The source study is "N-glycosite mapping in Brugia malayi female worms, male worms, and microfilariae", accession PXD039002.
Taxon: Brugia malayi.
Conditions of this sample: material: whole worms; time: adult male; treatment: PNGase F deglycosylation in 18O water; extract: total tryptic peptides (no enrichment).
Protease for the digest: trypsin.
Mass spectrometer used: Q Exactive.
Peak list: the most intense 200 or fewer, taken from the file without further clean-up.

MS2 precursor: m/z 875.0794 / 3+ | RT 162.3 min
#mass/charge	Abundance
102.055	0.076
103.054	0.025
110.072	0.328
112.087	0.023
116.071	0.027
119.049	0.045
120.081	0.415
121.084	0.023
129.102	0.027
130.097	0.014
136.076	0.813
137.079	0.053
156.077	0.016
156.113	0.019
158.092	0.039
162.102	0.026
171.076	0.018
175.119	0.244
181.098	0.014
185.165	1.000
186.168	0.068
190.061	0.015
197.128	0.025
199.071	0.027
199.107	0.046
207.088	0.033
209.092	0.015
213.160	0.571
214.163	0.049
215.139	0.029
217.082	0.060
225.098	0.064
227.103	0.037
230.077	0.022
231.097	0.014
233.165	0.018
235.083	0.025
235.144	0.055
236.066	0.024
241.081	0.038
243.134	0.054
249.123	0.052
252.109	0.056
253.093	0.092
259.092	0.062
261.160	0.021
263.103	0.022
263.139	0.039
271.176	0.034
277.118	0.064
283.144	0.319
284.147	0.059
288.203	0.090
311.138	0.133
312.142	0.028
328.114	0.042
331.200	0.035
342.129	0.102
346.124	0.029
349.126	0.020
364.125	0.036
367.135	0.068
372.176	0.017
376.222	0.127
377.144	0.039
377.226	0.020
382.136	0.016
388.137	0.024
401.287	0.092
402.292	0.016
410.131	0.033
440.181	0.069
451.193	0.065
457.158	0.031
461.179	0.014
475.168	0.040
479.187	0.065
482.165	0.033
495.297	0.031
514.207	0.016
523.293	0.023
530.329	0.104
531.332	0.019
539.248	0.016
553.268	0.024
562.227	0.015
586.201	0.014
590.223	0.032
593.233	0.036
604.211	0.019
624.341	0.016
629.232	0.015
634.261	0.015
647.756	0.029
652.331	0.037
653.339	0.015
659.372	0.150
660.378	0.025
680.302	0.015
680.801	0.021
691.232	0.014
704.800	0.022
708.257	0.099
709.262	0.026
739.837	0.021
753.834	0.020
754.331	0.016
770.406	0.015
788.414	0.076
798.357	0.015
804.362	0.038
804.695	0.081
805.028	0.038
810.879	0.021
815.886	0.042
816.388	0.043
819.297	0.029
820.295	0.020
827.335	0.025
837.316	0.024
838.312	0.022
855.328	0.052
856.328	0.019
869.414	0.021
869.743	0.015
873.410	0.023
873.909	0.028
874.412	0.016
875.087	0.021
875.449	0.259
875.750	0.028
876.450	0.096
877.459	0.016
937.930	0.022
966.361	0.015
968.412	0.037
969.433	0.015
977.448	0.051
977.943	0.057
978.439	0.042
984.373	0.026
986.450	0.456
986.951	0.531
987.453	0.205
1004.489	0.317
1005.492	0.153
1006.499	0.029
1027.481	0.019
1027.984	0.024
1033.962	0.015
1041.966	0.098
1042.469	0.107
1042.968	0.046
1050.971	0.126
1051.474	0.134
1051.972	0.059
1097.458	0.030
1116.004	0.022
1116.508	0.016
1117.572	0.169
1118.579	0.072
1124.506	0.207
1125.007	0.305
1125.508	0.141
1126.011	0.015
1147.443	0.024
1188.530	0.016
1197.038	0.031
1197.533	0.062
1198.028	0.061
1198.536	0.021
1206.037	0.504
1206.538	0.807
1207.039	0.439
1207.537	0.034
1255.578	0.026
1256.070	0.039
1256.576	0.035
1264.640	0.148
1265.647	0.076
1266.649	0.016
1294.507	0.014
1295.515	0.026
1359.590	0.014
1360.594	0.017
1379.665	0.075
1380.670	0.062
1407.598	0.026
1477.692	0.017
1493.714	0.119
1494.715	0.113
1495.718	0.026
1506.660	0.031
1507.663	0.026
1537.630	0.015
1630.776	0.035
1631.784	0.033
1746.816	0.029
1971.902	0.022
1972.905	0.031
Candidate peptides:
* LVYFEPEDHNDFIESEEEILR: 0.99
Mods: none
Formula: C118H171N27O41
Bond coverage: 19 of 20
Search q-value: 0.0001
Source protein: pantothenate kinase (Bma-pnk-1, A0A1I9G4R9)
Taxon: Brugia malayi
Fragment matches:
y1: 175.119
y2: 288.203
y3: 401.287
y4: 530.329
y5: 659.372
y6: 788.414
y8: 1004.489
y9: 1117.572
y10: 1264.640
y11: 1379.665
y12: 1493.714
y13: 1630.776
y13^2: 815.886
y14^2: 873.410
y15^2: 937.930
y16: 1971.902
y16^2: 986.450
y17^2: 1050.971
y18^2: 1124.506
y19^2: 1206.037
y19^3: 804.362
y20^2: 1255.578
b2: 213.160
b3: 376.222
b4: 523.293
b5: 652.331
b11: 1359.590
b11^2: 680.302
b12: 1506.660
b12^2: 753.834
y1-NH3: 158.092
y2-NH3: 271.176
y6-H2O: 770.406
y16-H2O^2: 977.448
y17-H2O^2: 1041.966
y19-H2O^2: 1197.038
y19-NH3^2: 1197.533
a2: 185.165
a4: 495.297
a5: 624.341
internal ES-H2O: 199.071
internal EP-CO: 199.107
internal EP-H2O: 209.092
internal IE-CO: 215.139
internal ES: 217.082
internal DH-CO: 225.098
internal EP: 227.103
internal ND: 230.077
internal EE-CO: 231.097
internal FI-CO: 233.165
internal VY-CO: 235.144
internal EE-H2O: 241.081
internal IE: 243.134
internal FE-CO: 249.123
internal HN: 252.109
internal DH: 253.093
internal EE: 259.092
internal FI: 261.160
internal DF: 263.103
internal VY: 263.139
internal FE: 277.118
internal YF-CO: 283.144
internal YF: 311.138
internal ESE-H2O: 328.114
internal PED: 342.129
internal ESE: 346.124
internal EDH-H2O: 364.125
internal DHN: 367.135
internal EEI: 372.176
internal NDF: 377.144
internal EDH: 382.136
internal EEE: 388.137
internal YFE: 440.181
internal ESEE: 475.168
internal PEDH: 479.187
internal DHND: 482.165
internal HNDF: 514.207
internal VYFE: 539.248
internal PEDHN: 593.233
internal PEDHND: 708.257
imm. E: 102.055
imm. H: 110.072
imm. R-NH3: 112.087
imm. F: 120.081
imm. Y: 136.076
imm. F+i: 121.084
imm. Y+i: 137.079
a2+i: 186.168
b2+i: 214.163
internal YF-CO+i: 284.147
internal YF+i: 312.142
b3+i: 377.226
y3+i: 402.292
y4+i: 531.332
b5+i: 653.339
y5+i: 660.378
b11^2+i: 680.801
internal PEDHND+i: 709.262
b12^2+i: 754.331
y19^3+i: 804.695
y19^3+2i: 805.028
y13^2+i: 816.388
y14^2+i: 873.909
y14^2+2i: 874.412
y16-H2O^2+i: 977.943
y16-H2O^2+2i: 978.439
y16^2+i: 986.951
y16^2+2i: 987.453
y8+i: 1005.492
y8+2i: 1006.499
y17-H2O^2+i: 1042.469
y17-H2O^2+2i: 1042.968
y17^2+i: 1051.474
y17^2+2i: 1051.972
y9+i: 1118.579
y18^2+i: 1125.007
y18^2+2i: 1125.508
y18^2+3i: 1126.011
y19-NH3^2+i: 1198.028
y19-NH3^2+2i: 1198.536
y19^2+i: 1206.538
y19^2+2i: 1207.039
y19^2+3i: 1207.537
y20^2+i: 1256.070
y20^2+2i: 1256.576
y10+i: 1265.647
y10+2i: 1266.649
b11+i: 1360.594
y11+i: 1380.670
y12+i: 1494.715
y12+2i: 1495.718
b12+i: 1507.663
y13+i: 1631.784
y16+i: 1972.905